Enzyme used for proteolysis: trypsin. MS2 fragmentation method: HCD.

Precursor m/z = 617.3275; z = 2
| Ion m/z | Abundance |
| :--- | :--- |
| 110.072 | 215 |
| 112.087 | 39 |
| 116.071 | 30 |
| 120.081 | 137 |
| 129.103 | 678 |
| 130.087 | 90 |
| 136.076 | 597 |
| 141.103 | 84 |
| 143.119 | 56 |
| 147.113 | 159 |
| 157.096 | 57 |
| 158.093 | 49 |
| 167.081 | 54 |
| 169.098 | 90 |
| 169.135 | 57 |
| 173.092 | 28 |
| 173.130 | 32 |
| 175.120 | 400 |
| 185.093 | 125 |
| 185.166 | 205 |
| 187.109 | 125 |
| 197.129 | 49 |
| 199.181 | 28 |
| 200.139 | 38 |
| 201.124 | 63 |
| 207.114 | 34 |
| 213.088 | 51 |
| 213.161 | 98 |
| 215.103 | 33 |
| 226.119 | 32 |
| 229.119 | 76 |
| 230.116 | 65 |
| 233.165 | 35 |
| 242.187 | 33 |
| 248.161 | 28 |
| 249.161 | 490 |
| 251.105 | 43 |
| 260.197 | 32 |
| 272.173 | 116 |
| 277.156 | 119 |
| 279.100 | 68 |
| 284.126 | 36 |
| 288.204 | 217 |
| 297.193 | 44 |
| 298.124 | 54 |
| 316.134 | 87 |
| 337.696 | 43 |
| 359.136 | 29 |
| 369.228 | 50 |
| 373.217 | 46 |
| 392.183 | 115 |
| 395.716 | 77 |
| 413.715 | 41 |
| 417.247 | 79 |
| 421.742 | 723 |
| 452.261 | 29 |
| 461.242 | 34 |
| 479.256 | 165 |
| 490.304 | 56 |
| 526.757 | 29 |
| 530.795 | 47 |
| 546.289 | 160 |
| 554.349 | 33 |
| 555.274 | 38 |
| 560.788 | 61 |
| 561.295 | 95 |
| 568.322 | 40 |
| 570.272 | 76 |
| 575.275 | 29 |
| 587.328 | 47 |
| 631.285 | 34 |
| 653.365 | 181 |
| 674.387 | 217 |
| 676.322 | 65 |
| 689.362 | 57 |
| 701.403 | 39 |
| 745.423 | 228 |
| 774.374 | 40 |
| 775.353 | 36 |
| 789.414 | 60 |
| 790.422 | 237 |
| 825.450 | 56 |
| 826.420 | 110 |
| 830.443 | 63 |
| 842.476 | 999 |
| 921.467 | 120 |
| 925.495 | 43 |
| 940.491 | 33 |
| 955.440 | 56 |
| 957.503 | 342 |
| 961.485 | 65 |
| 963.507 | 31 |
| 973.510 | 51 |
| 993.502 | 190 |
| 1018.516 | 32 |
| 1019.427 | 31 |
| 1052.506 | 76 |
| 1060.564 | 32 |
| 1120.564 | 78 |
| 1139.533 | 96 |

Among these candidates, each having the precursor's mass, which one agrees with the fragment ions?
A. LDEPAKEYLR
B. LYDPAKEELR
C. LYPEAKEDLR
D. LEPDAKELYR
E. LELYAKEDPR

B

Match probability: 99%
Matched peaks: 112.09 (imm(R-NH3)) | 136.08 (imm(Y)) | 141.10 (internal-PA-CO) | 158.09 (y1-NH3) | 169.10 (internal-PA) | 175.12 (y1) | 185.09 (internal-DP-CO) | 200.14 (internal-AK) | 213.09 (internal-DP) | 249.16 (a2) | 251.11 (internal-YD-CO) | 277.16 (b2) | 279.10 (internal-YD) | 284.13 (internal-DPA) | 288.20 (y2) | 297.19 (internal-PAK) | 337.70 (y5^2) | 373.22 (y6^2) | 392.18 (b3) | 417.25 (y3) | 421.74 (y7^2) | 479.26 (y8^2) | 546.29 (y4) | 560.79 (y9^2) | 674.39 (y5) | 745.42 (y6) | 825.45 (y7-NH3) | 842.48 (y7) | 957.50 (y8) | 1120.56 (y9)